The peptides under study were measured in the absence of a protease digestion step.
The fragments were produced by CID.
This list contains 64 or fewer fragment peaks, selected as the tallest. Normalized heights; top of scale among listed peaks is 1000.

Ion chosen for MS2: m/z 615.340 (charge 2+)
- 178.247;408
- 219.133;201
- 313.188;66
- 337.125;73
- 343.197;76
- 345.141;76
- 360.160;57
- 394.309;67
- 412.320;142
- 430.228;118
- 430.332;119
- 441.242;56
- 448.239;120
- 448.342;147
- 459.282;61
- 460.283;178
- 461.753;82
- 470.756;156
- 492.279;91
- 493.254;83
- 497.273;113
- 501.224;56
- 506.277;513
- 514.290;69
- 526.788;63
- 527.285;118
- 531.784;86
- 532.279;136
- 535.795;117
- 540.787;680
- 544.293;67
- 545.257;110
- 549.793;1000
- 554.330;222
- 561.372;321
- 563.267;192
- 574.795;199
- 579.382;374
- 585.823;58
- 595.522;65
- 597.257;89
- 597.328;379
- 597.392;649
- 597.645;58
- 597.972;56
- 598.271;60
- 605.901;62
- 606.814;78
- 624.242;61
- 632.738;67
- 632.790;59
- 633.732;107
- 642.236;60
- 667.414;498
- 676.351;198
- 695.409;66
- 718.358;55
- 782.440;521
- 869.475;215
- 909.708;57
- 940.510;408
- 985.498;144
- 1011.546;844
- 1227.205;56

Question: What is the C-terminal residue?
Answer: Leucine or isoleucine, symbol L/I.

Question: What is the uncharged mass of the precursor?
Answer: Result 1228.665 Da; calc: (m/z − 1.00728) × 2.

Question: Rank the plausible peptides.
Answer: {"SPKQILDSAASL": 0.99}

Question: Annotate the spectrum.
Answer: 219.133 = y2; 313.188 = b3; 343.197 = y4-H2O; 345.141 = internal-DSAA; 430.228 = y5-H2O; 441.242 = b4; 448.239 = y5; 461.753 = b9-H2O²⁺; 470.756 = b9²⁺; 497.273 = b10-H2O²⁺; 506.277 = b10²⁺; 514.290 = y10-H2O²⁺; 540.787 = b11-H2O²⁺; 545.257 = y6-H2O; 549.793 = b11²⁺; 554.330 = b5; 563.267 = y6; 667.414 = b6; 676.351 = y7; 695.409 = internal-PKQILD; 782.440 = b7; 869.475 = b8; 940.510 = b9; 1011.546 = b10

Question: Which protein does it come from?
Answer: Proliferation marker protein Ki-67 (MKI67, P46013), residues 1679 to 1690.

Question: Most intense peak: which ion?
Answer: Ion: b11²⁺. m/z: 549.793. Corresponds to the first 11 residues (SPKQILDSAAS), charge 2+.

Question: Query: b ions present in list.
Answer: b3, b4, b5, b6, b7, b8, b9, b10 and b11.

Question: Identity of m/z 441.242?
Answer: m/z 441.242: b4, the first 4 residues (SPKQ), charge 1+.